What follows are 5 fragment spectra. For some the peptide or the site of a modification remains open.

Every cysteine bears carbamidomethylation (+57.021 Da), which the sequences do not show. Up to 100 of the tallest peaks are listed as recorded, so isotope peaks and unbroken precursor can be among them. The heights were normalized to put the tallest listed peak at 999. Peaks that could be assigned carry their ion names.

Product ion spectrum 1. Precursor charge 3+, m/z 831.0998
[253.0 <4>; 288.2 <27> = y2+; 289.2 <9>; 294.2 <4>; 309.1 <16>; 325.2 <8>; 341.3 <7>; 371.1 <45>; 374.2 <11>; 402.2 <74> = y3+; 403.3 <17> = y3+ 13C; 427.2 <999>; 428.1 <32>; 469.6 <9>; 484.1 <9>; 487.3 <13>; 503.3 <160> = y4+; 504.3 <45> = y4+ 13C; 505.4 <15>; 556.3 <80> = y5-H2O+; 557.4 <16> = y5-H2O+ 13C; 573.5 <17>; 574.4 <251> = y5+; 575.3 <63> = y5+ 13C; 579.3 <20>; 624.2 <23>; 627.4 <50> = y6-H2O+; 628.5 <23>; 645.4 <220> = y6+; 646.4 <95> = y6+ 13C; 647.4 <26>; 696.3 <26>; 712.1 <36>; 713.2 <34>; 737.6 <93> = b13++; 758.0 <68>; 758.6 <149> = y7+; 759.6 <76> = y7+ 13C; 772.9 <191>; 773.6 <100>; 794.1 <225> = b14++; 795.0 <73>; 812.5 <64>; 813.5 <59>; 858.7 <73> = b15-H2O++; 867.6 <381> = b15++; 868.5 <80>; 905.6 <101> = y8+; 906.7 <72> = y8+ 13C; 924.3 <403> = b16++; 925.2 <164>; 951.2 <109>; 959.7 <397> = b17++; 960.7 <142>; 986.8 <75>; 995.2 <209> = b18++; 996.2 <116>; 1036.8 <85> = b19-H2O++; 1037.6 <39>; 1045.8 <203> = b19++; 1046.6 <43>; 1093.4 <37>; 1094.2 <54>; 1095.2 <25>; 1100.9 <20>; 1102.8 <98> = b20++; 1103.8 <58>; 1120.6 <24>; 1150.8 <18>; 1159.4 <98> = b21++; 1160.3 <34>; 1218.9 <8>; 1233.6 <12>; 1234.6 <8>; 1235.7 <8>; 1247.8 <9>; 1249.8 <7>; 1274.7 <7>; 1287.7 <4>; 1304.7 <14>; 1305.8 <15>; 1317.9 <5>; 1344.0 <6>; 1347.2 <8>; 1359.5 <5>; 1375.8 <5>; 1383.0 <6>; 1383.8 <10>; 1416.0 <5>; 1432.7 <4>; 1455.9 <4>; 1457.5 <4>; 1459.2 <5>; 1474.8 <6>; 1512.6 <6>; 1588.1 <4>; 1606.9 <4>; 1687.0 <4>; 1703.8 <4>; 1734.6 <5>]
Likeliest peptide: N(deam)GTLNIKQDDPFELFIAATNIR - 0.90; alternatively NGTLN(deam)IKQDDPFELFIAATNIR - 0.05
Too few site-determining ions to place the modification firmly.
Modified residues: deamidation on N1; Elemental formula: C111H175N29O36; Precursor mass error: +0.8 ppm; Explained intensity: 54%; Taxon: Homo sapiens; Observed mass: 2490.278 Da

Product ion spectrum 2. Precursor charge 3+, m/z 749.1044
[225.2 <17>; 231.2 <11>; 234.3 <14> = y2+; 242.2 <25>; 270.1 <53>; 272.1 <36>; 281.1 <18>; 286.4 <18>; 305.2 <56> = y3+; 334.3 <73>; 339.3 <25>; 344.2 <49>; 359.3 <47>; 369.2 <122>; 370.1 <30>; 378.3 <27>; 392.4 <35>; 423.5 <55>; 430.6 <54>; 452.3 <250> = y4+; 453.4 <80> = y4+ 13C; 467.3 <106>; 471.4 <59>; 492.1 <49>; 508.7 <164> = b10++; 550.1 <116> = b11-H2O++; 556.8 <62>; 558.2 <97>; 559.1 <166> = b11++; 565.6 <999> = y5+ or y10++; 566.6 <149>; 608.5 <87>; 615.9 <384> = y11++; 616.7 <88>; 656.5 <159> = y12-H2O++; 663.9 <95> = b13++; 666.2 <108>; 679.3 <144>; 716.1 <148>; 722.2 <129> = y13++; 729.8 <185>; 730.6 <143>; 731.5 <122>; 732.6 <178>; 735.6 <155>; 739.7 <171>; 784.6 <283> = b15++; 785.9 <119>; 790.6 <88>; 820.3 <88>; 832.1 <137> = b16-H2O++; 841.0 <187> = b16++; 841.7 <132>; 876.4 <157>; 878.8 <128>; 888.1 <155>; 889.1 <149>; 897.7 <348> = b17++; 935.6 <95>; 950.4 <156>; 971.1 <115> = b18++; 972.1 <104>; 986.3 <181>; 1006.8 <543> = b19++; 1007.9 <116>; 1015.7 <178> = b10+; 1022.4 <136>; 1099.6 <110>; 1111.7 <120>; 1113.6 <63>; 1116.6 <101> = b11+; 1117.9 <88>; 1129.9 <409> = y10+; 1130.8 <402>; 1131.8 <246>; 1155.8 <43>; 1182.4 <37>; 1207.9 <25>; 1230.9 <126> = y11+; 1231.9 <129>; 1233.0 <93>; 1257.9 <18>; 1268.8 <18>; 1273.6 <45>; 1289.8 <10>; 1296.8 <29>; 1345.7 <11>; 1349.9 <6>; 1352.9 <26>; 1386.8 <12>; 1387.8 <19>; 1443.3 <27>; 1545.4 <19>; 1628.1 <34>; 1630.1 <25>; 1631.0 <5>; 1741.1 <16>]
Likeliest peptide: (carb)-AISAKGMTLVTPLQLLLFASK - 0.50; alternatively AISAK(carb)GMTLVTPLQLLLFASK - 0.15; alternatively something else - 0.35
Too few site-determining ions to place the modification firmly.
Observed mass: 2244.291 Da

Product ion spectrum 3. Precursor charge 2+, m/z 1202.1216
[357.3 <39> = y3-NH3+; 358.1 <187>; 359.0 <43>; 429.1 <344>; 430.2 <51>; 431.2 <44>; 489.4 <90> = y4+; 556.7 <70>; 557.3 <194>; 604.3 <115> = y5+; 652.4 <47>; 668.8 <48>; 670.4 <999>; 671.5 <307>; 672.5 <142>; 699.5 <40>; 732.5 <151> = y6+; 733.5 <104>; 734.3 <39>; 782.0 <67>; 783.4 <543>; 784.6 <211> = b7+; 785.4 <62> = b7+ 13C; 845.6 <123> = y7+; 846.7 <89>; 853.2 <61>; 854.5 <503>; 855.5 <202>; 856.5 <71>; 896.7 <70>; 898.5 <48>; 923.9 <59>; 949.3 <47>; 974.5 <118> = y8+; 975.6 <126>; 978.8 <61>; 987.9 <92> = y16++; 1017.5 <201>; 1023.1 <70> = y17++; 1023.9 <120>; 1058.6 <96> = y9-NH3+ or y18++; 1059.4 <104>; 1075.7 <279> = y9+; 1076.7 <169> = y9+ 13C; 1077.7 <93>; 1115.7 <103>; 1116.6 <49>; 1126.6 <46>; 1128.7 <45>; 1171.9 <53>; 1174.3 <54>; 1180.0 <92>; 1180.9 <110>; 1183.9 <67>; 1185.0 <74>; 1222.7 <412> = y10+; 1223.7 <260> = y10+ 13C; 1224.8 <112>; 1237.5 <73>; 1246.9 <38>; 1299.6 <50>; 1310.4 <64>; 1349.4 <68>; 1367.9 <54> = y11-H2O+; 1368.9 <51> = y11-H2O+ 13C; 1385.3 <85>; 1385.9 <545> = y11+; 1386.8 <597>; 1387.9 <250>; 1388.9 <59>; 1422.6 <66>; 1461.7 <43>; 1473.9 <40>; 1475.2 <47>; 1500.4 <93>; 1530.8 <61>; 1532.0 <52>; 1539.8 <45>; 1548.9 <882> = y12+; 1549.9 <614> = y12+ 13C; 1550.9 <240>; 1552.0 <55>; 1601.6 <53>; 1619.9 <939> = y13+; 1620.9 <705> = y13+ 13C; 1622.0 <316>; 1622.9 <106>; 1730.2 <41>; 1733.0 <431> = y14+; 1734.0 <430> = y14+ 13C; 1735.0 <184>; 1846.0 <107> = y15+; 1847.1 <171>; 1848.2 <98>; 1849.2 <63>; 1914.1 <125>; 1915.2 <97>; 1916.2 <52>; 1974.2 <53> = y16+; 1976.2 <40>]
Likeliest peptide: (carb)-MIAAQLLAYYFTELKDDQVK - 0.75; alternatively something else - 0.25
Observed mass: 2402.229 Da

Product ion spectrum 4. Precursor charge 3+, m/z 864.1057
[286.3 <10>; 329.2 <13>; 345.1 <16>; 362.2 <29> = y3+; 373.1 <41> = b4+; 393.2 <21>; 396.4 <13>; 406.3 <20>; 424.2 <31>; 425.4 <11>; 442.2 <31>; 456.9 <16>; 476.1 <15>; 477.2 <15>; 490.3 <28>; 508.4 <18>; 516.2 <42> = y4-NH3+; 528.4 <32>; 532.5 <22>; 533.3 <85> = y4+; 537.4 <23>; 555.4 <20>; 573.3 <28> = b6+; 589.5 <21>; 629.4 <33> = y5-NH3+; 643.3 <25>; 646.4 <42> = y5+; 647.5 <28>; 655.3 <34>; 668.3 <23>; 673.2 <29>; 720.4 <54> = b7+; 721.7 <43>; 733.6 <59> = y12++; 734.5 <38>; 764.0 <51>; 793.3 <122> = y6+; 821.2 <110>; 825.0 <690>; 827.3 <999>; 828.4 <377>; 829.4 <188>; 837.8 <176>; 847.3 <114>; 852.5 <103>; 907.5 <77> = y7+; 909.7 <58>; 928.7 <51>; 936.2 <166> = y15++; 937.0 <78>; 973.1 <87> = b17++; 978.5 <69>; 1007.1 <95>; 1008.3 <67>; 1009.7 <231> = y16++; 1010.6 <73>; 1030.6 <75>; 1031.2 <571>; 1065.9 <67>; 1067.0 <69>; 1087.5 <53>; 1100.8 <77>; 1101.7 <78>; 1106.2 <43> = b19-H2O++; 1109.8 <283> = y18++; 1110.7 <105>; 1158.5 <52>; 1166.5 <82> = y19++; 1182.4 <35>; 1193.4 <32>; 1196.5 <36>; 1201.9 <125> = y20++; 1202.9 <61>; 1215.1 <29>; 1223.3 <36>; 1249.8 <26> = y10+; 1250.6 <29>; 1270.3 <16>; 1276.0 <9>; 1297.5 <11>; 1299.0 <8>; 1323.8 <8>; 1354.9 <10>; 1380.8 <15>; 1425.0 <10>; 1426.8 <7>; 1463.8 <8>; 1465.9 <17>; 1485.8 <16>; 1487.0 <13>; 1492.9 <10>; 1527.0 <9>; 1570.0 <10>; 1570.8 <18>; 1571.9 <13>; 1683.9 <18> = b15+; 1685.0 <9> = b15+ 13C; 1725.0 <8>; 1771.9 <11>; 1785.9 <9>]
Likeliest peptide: STAISLFYELSENDLNFIK(carb)QSK - 0.80; alternatively something else - 0.20
Observed mass: 2589.295 Da

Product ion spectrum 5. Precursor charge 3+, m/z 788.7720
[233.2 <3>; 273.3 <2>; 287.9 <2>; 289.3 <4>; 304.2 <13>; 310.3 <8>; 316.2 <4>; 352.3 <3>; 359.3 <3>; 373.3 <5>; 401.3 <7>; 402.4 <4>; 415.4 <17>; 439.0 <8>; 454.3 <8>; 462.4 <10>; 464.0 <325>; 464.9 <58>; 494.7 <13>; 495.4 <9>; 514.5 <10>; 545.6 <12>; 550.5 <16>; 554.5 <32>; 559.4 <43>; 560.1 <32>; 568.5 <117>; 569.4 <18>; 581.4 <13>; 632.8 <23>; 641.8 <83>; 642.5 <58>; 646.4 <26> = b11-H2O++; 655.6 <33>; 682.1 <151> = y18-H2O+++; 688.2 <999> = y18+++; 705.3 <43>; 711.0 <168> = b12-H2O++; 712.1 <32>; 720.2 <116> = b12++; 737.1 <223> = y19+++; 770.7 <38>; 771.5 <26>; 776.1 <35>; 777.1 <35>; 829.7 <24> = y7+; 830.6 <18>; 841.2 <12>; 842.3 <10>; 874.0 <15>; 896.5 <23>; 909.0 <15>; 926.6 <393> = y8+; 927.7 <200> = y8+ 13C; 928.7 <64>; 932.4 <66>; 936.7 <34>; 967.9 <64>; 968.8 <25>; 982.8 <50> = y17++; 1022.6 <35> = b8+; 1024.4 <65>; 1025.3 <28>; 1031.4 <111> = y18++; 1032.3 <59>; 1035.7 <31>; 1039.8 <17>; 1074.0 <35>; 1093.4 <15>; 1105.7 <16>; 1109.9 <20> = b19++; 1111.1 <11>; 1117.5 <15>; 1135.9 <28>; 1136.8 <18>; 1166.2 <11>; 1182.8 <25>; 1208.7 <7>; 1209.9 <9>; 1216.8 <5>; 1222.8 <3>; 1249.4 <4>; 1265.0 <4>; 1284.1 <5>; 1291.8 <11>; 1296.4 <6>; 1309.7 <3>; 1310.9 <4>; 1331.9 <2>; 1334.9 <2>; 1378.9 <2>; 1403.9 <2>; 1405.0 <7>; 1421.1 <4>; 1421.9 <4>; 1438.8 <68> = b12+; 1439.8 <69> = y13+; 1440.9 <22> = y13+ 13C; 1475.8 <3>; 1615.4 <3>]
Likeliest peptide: (carb)-LFPPWIKPADTEPPPLLVYK - 0.80; alternatively something else - 0.20
Observed mass: 2363.294 Da

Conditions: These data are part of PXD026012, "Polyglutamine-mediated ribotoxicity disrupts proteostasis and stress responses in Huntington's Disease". The study's record names Homo sapiens and Mus musculus. The peptides come from proteins digested with trypsin. Fragment masses are of low resolution, good to about 0.5 m/z.